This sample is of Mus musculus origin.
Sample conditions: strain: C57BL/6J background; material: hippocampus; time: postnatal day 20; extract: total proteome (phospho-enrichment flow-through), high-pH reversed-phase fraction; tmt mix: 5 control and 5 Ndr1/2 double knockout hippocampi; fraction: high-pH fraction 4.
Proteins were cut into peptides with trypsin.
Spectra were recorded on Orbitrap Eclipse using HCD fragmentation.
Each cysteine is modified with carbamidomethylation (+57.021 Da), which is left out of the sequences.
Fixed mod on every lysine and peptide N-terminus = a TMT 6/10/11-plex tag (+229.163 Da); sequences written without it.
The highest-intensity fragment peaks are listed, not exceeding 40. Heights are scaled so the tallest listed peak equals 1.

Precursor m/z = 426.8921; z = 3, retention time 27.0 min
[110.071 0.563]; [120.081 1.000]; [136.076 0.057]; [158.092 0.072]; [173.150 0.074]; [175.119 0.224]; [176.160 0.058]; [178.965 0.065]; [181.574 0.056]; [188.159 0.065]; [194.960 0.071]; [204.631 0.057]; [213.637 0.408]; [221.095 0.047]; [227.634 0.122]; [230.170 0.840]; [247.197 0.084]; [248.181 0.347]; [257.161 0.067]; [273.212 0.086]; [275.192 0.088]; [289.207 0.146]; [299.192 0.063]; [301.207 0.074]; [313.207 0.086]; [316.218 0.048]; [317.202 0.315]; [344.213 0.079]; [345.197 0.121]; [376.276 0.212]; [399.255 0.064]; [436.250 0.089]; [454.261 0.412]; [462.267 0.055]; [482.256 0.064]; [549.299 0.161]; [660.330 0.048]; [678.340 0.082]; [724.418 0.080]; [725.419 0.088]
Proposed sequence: SHFESSTVR
Match confidence: 99%
PTMs: only the fixed ones
Chemical formula: C52[13C]4H88N15[15N]O18
Monoisotopic mass: 1277.6567 Da
Explained intensity: 62%
Bond coverage: 6 of 8
Protein match: Band 4.1-like protein 3 (Epb41l3, Q9WV92)
Protein positions: 786-794
Organism: Mus musculus
Measured neutral mass: 1277.654 Da
Residues whose order the peaks leave open: S6-V8
Interpreted peaks:
mz,ion
175.119,y1
462.267,y4
549.299,y5
678.340,y6
317.202,b1
454.261,b2
227.634,b2^2
158.092,y1-17
257.161,y2-17
660.330,y6-18
436.250,b2-18
289.207,a1
110.071,H immonium
120.081,F immonium
230.170,tag ion